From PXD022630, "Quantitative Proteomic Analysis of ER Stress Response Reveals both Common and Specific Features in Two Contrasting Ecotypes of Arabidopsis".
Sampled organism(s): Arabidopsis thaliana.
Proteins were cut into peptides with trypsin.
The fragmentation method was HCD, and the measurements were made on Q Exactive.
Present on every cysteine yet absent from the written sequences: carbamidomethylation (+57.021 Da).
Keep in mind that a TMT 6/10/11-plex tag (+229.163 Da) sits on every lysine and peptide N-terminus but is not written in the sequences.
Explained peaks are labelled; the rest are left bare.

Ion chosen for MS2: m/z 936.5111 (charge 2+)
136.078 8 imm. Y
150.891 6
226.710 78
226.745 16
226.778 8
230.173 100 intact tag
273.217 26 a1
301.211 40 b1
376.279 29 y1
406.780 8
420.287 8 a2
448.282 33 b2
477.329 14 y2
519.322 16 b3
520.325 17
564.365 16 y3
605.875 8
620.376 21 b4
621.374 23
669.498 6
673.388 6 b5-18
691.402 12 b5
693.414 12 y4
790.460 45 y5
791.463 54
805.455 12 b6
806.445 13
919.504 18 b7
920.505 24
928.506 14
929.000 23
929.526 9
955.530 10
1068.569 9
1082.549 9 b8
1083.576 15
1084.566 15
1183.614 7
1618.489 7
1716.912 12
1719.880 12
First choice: AFATANNYPESTK (almost certain)
Calculated monoisotopic mass: 1870.9831 Da
Precursor error: +13.1 ppm
Matched intensity: 52%
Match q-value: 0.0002
Neutral mass: 1871.008 Da
Residues whose order the peaks leave open: none